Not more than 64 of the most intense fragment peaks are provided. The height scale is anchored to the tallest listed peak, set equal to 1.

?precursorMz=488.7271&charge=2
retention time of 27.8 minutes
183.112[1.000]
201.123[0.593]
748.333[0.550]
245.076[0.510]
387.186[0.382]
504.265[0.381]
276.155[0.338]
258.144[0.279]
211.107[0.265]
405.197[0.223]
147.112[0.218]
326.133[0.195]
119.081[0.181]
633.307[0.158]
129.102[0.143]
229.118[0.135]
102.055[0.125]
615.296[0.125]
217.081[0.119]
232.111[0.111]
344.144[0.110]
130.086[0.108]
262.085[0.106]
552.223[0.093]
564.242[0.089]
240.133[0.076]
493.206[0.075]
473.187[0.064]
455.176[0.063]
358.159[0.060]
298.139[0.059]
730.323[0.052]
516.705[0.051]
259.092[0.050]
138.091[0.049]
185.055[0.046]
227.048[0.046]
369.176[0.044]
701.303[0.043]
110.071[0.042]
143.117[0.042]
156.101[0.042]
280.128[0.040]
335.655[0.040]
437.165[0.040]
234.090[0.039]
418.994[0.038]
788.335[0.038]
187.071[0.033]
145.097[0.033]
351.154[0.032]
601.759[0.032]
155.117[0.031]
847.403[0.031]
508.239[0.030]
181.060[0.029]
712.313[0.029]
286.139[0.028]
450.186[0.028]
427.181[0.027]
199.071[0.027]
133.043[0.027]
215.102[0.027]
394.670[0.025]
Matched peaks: 147.112: y1; 276.155: y2; 405.197: y3; 504.265: y4; 633.307: y5; 748.333: y6; 847.403: y7; 229.118: b2; 344.144: b3; 473.187: b4; 701.303: b6; 129.102: y1-H2O; 130.086: y1-NH3; 258.144: y2-H2O; 387.186: y3-H2O; 615.296: y5-H2O; 730.323: y6-H2O; 211.107: b2-H2O; 326.133: b3-H2O; 455.176: b4-H2O; 102.055: a1; 201.123: a2; 215.102: VD internal; 217.081: DE-CO internal; 245.076: DE internal; 259.092: EE internal; 358.159: EVE internal
Potential peptides:
1. EVDEVEEK | 99%
Mods: none
Elemental formula: C40H65N9O19

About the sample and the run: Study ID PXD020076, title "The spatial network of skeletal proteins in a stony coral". The specimen is from Stylophora pistillata. Bleached skeletal powder cross-linked with BS3 (5 or 10 mM), decalcified in 0.5 M EDTA into soluble and insoluble fractions, SDS-PAGE stacked, in-gel trypsin digestion; C18 reversed-phase LC-MS/MS on Q Exactive HF, cross-link search. Conditions of this sample: material: skeleton (cleaned skeletal powder); treatment: BS3 cross-linking; extract: EDTA-soluble skeletal organic matrix. The protease here was trypsin. Mass spectrometer: Q Exactive HF.